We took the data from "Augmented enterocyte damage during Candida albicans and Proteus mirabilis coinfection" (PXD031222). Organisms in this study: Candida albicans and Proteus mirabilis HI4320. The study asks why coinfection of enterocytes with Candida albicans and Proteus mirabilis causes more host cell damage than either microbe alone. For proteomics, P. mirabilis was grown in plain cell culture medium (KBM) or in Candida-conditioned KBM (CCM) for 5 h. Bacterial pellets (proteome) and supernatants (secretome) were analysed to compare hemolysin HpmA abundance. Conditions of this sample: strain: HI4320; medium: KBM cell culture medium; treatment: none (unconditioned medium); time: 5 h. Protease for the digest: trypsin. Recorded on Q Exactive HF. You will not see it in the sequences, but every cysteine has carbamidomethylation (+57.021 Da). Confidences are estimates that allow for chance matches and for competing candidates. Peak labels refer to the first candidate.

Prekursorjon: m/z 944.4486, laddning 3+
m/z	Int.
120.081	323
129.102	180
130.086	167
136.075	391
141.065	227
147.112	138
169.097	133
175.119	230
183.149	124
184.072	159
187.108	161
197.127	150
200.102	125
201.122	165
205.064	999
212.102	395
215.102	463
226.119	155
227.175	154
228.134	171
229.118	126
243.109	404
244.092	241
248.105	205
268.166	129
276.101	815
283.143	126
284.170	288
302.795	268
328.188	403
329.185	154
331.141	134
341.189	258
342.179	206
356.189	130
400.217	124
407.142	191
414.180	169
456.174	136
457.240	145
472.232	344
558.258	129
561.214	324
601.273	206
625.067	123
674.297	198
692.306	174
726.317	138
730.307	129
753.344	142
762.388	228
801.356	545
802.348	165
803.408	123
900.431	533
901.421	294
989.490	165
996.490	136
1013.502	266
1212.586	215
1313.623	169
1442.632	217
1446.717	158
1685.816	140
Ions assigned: 129.10 = y1-H2O, 130.09 = y1-NH3, 141.07 = b2-CH4SO, 147.11 = y1, 200.10 = int AQ, 201.12 = int LD-CO, 205.06 = b2, 212.10 = b3-CH4SO, 228.13 = int IN, 229.12 = int LD, 243.11 = int NQ, 244.09 = int DQ, 248.11 = a3, 276.10 = b3, 284.17 = y2, 328.19 = int VLD, 331.14 = int GAMA, 341.19 = y3, 356.19 = int INQ, 400.22 = int ATIN, 407.14 = b4, 414.18 = b5-CH4SO, 457.24 = int TINQ, 472.23 = y4, 561.21 = b6-H2O, 601.27 = y5, 674.30 = b7-H2O, 692.31 = b7, 730.31 = y6, 801.36 = y7, 900.43 = y8, 996.49 = y9-NH3, 1013.50 = y9, 1212.59 = y11
Best candidate: M(ox)GAMATINQVLDQETAQLVAEEMGHK 0.98
Calculated mass: 2830.3300 Da; Mass error: -2.1 ppm; Share of listed intensity explained: 62%; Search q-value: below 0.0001; From protein: Translation initiation factor IF-2 (infB, B4F2B9); Location: 364-389; Organism: Proteus mirabilis; Neutral mass: 2830.324 Da; Order not shown by the fragments: M1-G2, A5-I7, N8-T15, A16-Q17